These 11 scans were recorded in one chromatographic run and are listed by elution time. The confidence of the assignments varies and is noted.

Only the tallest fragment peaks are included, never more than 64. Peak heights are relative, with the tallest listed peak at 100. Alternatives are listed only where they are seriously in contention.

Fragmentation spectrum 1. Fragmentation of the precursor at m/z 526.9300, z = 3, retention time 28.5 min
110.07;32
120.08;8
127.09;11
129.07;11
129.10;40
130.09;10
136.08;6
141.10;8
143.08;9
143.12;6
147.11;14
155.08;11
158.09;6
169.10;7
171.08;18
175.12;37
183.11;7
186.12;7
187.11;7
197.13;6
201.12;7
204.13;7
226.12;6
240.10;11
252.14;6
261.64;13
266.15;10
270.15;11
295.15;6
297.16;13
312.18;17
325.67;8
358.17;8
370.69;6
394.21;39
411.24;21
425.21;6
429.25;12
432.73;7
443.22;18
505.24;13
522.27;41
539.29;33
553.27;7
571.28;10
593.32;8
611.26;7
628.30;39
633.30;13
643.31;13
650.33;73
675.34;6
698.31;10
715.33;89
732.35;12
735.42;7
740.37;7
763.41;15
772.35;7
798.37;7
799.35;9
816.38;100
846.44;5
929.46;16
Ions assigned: 110.07 -> Imm-H; 141.10 -> internal-PA-28; 158.09 -> y1-17; 169.10 -> internal-PA; 175.12 -> y1; 266.15 -> b3; 295.15 -> y2-17; 297.16 -> internal-PAQ; 312.18 -> y2; 358.17 -> y6^2; 394.21 -> b4; 425.21 -> internal-PAQQ; 443.22 -> y3; 505.24 -> b5-17; 522.27 -> b5; 553.27 -> internal-PAQQQ; 571.28 -> y4; 628.30 -> y5; 633.30 -> b6-17; 650.33 -> b6; 698.31 -> y6-17; 715.33 -> y6; 763.41 -> b7; 798.37 -> y7-18; 799.35 -> y7-17; 816.38 -> y7; 846.44 -> b8-18; 929.46 -> y8
Call: PPAQQQITSGQMHR
How sure: 99%

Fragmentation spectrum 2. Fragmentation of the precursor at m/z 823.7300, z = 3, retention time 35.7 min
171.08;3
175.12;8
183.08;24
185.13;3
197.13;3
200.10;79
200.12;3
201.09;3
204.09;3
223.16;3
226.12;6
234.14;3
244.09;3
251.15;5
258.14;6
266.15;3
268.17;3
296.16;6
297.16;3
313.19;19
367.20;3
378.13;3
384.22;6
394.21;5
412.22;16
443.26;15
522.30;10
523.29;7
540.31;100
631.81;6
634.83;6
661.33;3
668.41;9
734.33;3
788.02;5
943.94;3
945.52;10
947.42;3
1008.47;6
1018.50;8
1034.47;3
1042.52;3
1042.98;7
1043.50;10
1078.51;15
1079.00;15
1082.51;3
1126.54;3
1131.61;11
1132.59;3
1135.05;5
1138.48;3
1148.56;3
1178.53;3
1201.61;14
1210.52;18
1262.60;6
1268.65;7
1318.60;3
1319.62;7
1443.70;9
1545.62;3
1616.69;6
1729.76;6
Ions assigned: 183.08 -> b2-17; 185.13 -> internal-IA; 200.10 -> b2; 201.09 -> internal-AE; 244.09 -> internal-EN; 258.14 -> y2-17; 266.15 -> internal-PPA; 296.16 -> b3-17; 297.16 -> internal-PAQ; 313.19 -> b3; 367.20 -> b4-17; 384.22 -> b4; 394.21 -> internal-PPAQ; 443.26 -> y4; 523.29 -> y5-17; 540.31 -> y5; 668.41 -> y6; 945.52 -> y8; 1034.47 -> y18-17^2; 1042.98 -> y18^2; 1131.61 -> y10; 1135.05 -> y20^2
Call: AQIAAENEEDEHSVNYKPPAQK isolated at M+1
How sure: 90%

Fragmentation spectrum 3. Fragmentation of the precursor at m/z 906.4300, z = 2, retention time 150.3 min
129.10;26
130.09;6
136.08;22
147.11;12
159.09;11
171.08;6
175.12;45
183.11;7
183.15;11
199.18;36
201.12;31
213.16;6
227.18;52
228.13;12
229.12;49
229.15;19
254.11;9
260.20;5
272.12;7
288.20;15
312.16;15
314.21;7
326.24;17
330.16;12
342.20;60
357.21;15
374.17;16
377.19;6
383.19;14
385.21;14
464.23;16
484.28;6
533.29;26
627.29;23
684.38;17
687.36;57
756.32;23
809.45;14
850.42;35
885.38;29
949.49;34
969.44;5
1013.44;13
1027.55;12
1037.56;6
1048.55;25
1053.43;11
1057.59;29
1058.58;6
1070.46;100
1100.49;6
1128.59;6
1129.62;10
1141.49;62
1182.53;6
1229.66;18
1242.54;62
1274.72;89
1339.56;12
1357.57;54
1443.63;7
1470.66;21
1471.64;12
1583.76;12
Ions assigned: 136.08 -> Imm-Y; 175.12 -> y1; 199.18 -> internal-IL-28; 201.12 -> a2; 227.18 -> internal-IL; 229.12 -> b2; 312.16 -> internal-LDT-18; 314.21 -> a3; 330.16 -> internal-LDT; 342.20 -> b3; 377.19 -> y3; 464.23 -> y4; 627.29 -> y5; 756.32 -> y6; 885.38 -> y7; 1013.44 -> y8; 1053.43 -> y9-17; 1070.46 -> y9; 1141.49 -> y10; 1242.54 -> y11; 1339.56 -> y12-18; 1357.57 -> y12; 1470.66 -> y13; 1583.76 -> y14
Call: LDILDTAGQEEYSAMR
How sure: 99%

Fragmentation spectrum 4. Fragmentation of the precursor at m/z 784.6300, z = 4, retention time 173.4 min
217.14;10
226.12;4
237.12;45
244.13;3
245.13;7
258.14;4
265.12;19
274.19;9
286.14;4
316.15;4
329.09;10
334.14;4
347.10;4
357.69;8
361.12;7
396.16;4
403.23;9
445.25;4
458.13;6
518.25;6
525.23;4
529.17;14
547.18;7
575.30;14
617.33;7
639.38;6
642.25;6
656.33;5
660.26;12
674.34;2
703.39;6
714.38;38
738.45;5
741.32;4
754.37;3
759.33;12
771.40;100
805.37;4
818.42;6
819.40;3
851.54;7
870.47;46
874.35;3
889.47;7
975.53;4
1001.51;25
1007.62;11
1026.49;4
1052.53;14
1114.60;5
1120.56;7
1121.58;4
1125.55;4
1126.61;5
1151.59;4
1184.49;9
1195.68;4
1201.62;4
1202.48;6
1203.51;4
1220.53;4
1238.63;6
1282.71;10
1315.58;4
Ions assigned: 217.14 -> internal-LM-28; 245.13 -> internal-LM; 258.14 -> internal-KE; 274.19 -> y2; 316.15 -> internal-VDT; 329.09 -> internal-EGC[+57.0215]-18; 347.10 -> internal-EGC[+57.0215]; 357.69 -> y6^2; 361.12 -> internal-C[+57.0215]EA; 403.23 -> y3; 518.25 -> y4; 617.33 -> y5; 714.38 -> y6; 754.37 -> y7-17; 771.40 -> y7; 870.47 -> y8; 1001.51 -> y9; 1114.60 -> y10; 1201.62 -> y11
Call: [+42.0106]-SGLTLC[+57.0215]KEGC[+57.0215]EAIVDTGTSLMVGPVDEVR
How sure: 85%

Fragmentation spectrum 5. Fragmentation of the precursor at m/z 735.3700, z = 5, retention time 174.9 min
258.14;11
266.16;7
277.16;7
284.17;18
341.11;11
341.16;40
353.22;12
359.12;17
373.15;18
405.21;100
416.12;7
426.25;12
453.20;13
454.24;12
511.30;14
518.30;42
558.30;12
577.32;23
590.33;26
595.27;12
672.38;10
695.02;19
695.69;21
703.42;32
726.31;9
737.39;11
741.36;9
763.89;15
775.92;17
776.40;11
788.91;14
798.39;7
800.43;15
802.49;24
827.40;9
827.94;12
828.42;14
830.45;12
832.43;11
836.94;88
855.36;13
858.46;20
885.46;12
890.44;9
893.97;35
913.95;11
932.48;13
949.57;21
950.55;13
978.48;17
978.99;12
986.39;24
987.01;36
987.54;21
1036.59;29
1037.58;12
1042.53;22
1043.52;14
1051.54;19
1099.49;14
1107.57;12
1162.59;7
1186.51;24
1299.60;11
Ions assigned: 266.16 -> y2-18; 284.17 -> y2; 341.11 -> internal-END-18; 341.16 -> internal-PGW; 359.12 -> internal-END; 405.21 -> b4; 511.30 -> y4; 518.30 -> b5; 558.30 -> y14^3; 672.38 -> b7; 741.36 -> y6; 827.94 -> y14-18^2; 828.42 -> y14-17^2; 836.94 -> y14^2; 858.46 -> b8; 885.46 -> y15-17^2; 893.97 -> y15^2; 978.48 -> y16-17^2; 987.01 -> y16^2; 1042.53 -> y17-17^2; 1107.57 -> y18^2
Call: GALYIPGWIENDEIQWNPPRPEINKDDVQHK isolated at M+1
How sure: 55%
Other candidates: GALYIPGWIEN[+0.9840]DEIQWNPPRPEINKDDVQHK, probability 20%; GALYIPGWIENDEIQ[+0.9840]WNPPRPEINKDDVQHK, probability 15%

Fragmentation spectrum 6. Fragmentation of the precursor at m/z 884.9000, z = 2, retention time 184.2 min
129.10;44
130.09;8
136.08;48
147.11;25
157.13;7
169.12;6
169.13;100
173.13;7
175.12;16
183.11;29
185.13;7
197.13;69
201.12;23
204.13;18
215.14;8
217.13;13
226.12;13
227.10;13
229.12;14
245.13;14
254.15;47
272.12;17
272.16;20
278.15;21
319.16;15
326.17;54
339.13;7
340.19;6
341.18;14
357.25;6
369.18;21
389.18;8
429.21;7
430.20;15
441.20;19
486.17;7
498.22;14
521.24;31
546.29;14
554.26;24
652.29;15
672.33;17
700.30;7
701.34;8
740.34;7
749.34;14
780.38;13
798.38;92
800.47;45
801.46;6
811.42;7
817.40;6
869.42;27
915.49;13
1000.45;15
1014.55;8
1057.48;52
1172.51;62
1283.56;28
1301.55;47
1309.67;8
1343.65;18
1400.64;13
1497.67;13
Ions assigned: 129.10 -> y1-18; 130.09 -> y1-17; 147.11 -> y1; 272.12 -> b3; 278.15 -> y2; 326.17 -> internal-PVE; 341.18 -> a4; 369.18 -> b4; 389.18 -> y3-18; 441.20 -> internal-PVEN[+0.9840]; 498.22 -> internal-PVEN[+0.9840]G; 521.24 -> internal-PFFE; 554.26 -> y4; 701.34 -> y5; 740.34 -> y13-18^2; 749.34 -> y13^2; 780.38 -> y6-18; 798.38 -> y6; 869.42 -> y7; 1000.45 -> y8; 1057.48 -> y9; 1172.51 -> y10; 1283.56 -> y11-18; 1301.55 -> y11; 1497.67 -> y13
Call: GDVPVEN[+0.9840]GMAPFFEMK
How sure: 99%

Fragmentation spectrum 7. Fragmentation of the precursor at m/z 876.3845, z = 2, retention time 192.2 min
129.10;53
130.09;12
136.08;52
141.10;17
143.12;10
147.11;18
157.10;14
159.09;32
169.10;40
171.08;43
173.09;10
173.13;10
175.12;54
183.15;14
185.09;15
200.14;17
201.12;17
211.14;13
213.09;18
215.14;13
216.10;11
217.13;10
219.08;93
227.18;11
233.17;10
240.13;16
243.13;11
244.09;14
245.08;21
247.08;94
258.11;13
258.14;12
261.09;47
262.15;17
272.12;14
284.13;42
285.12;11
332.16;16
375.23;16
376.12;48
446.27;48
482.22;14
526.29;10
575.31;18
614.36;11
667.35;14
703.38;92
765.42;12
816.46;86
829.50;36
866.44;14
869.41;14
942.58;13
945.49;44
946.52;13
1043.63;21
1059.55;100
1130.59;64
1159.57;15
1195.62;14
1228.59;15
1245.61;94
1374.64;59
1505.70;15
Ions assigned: 173.13 -> internal-LS-28; 175.12 -> y1; 201.12 -> internal-LS; 215.14 -> internal-EI-28; 216.10 -> internal-NE-28; 219.08 -> a2; 243.13 -> internal-EI; 244.09 -> internal-NE; 245.08 -> internal-ED; 247.08 -> b2; 258.11 -> internal-QE; 261.09 -> internal-ME; 262.15 -> y2; 375.23 -> y3; 376.12 -> internal-MED; 446.27 -> y4; 575.31 -> y5; 703.38 -> y6; 816.46 -> y7; 945.49 -> y8; 1059.55 -> y9; 1130.59 -> y10; 1228.59 -> y11-17; 1245.61 -> y11; 1374.64 -> y12; 1505.70 -> y13
Call: DMMEDANEIQEALSR
How sure: 99%

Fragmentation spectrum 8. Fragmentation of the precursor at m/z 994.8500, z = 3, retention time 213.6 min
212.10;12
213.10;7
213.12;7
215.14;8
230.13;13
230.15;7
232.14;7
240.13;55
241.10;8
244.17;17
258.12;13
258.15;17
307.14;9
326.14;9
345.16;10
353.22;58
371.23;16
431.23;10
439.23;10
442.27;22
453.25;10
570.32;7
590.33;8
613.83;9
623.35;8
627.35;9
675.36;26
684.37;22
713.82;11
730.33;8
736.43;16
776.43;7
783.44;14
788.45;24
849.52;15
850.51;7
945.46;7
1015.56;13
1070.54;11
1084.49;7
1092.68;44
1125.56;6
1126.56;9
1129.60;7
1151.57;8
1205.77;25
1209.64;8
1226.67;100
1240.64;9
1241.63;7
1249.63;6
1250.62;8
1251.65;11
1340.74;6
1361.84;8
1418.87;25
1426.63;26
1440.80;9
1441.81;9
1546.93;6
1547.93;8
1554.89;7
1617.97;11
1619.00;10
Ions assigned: 230.13 -> a2; 232.14 -> y2; 258.12 -> b2; 326.14 -> internal-PNN; 345.16 -> b3; 439.23 -> internal-IPNN; 613.83 -> y11^2; 675.36 -> y6; 788.45 -> y7; 1015.56 -> y9; 1129.60 -> y10; 1209.64 -> y11-17; 1226.67 -> y11; 1440.80 -> y13; 1441.81 -> y13 iso1
Call: WASLDASTQTTHELTIPNNLIGC[+57.0215]IIGR isolated at M+1
How sure: 90%

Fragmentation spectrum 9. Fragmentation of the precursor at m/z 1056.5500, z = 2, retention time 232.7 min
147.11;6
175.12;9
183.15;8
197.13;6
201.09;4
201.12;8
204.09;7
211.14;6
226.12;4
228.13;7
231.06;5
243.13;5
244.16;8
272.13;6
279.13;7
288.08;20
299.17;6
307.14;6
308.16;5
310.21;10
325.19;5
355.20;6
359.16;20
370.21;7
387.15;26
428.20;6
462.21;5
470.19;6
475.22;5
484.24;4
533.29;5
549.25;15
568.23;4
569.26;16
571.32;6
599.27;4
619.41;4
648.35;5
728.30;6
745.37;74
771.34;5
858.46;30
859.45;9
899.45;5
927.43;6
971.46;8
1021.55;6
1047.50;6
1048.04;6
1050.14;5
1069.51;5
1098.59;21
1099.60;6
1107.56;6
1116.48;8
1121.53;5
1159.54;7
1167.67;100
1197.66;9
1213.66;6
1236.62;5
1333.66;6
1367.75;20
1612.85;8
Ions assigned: 147.11 -> y1; 183.15 -> internal-IP-28; 197.13 -> internal-PV; 201.09 -> internal-AE; 201.12 -> internal-SI; 211.14 -> internal-IP; 228.13 -> internal-IN; 231.06 -> b2; 272.13 -> internal-DGV; 288.08 -> b3; 310.21 -> internal-PIV; 355.20 -> internal-PVSA; 359.16 -> a4; 387.15 -> b4; 462.21 -> y4; 484.24 -> internal-PVSAE; 549.25 -> y5; 599.27 -> internal-PVSAED; 728.30 -> b7-17; 745.37 -> y7; 858.46 -> y8; 927.43 -> b9-18; 1048.04 -> precursor-17^2; 1167.67 -> y11; 1236.62 -> b12-18; 1367.75 -> b13; 1612.85 -> y15
Call: DDGVINMSIPIVLPVSAEDK
How sure: 99%

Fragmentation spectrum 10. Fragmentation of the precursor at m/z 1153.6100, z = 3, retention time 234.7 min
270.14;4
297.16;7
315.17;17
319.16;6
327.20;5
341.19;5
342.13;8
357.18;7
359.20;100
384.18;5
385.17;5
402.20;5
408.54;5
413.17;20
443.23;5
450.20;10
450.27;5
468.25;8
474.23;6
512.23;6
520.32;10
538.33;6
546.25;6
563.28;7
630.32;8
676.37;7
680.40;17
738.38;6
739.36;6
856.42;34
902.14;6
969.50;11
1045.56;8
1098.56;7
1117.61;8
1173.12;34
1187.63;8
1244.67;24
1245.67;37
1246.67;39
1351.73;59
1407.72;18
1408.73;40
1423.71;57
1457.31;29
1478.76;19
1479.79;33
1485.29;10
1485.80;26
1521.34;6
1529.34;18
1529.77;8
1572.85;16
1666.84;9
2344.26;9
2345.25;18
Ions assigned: 297.16 -> b3-18; 315.17 -> b3; 327.20 -> internal-LVN; 341.19 -> y3-18; 359.20 -> y3; 384.18 -> b4-18; 385.17 -> b4-17; 402.20 -> b4; 468.25 -> internal-PLEQ; 474.23 -> y4; 546.25 -> b6; 630.32 -> y6; 680.40 -> internal-PLEQLV; 738.38 -> b8-18; 739.36 -> b8-17; 856.42 -> y8; 969.50 -> y9; 1098.56 -> y10; 1173.12 -> y21^2; 1246.67 -> y22^2; 1351.73 -> y24^2; 1423.71 -> y13; 1485.29 -> y27^2; 1485.80 -> y27^2 iso1; 2345.25 -> y21
Call: SNLSSGPLPIFPLEQLVNKPVEELPEGVDPSR isolated at M+1
How sure: 85%

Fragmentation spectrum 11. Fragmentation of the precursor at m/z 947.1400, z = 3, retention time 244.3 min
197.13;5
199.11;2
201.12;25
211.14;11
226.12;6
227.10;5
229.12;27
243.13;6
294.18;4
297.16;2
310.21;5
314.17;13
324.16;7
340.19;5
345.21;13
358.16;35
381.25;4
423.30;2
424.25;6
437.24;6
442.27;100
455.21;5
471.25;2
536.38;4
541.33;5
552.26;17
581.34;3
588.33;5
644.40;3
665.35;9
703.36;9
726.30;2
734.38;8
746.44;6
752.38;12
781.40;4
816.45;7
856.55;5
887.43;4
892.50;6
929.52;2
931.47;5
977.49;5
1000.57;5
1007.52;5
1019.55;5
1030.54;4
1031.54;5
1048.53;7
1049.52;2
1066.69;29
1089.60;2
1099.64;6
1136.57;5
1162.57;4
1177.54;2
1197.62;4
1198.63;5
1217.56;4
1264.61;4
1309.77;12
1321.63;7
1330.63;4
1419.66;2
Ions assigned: 197.13 -> internal-VP; 199.11 -> internal-PT; 201.12 -> a2; 211.14 -> internal-LP; 226.12 -> internal-PGA; 227.10 -> internal-PE; 229.12 -> b2; 243.13 -> internal-LE; 294.18 -> internal-VPP; 297.16 -> internal-PGAA; 324.16 -> internal-PPE; 340.19 -> internal-ELP; 345.21 -> y3; 358.16 -> b3; 424.25 -> y4-18; 437.24 -> internal-ELPP; 442.27 -> y4; 455.21 -> internal-PELD; 471.25 -> b4; 541.33 -> y5; 552.26 -> internal-PPELD; 665.35 -> b6; 892.50 -> y8; 1007.52 -> y9; 1136.57 -> y10; 1264.61 -> y12; 1321.63 -> y13
Call: DLELPPELDISPGAAGGAEDGFFVPPTK
How sure: 90%

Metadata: Source species: Homo sapiens. Sample details: material: colon mucosa biopsy (sigmoid); clinical group: ulcerative colitis (non-inflamed tissue); method: nanoLC C18, Q Exactive Plus, positive DDA, label-free. Ions fragmented via HCD.